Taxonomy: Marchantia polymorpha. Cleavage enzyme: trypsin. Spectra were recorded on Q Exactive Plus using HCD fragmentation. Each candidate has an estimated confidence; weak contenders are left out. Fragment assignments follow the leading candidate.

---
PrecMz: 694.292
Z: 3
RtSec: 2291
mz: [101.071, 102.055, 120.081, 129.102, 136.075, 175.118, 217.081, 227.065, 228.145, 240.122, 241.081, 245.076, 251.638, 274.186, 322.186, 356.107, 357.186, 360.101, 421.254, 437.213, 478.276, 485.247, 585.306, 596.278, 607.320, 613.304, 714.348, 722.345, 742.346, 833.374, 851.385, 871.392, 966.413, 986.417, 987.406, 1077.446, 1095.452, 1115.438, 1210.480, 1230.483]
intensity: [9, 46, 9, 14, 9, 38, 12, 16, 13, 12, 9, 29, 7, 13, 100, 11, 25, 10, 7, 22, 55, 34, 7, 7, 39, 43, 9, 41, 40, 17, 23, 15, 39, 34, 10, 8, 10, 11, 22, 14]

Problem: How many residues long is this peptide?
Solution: Number of residues: 17.

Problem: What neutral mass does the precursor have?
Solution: M = (m/z − 1.00728) × 3 = 2079.854 Da.

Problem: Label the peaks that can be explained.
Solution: 175.118: y1 +R, 274.186: y2 +V, 421.254: y3 +F, 478.276: y4 +G, 607.320: y5 +E, 722.345: y6 +D, 851.385: y7 +E, 966.413: y8 +D, 1095.452: y9 +E, 1210.480: y10 +D, 228.145: b2 +RA, 357.186: b3 +E, 485.247: b4 +Q, 613.304: b5 +Q, 742.346: b6 +E, 871.392: b7 +E, 986.417: b8 +D, 1230.483: b10 +ED, 833.374: y7-H2O, 1077.446: y9-H2O, 596.278: b5-NH3, 585.306: a5, 714.348: a6, 217.081: ED-CO internal, 227.065: ED-H2O internal, 245.076: ED internal, 360.101: DED internal, 101.071: imm Q, 102.055: imm E, 120.081: imm F

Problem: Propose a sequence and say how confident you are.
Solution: RAEQQEEDEDEDEGFVR (very strong)

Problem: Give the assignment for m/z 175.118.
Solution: Identity of m/z 175.118: y1 - the last residue (R), charge 1+.

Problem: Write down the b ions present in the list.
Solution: b2, b3, b4, b5, b6, b7, b8 and b10.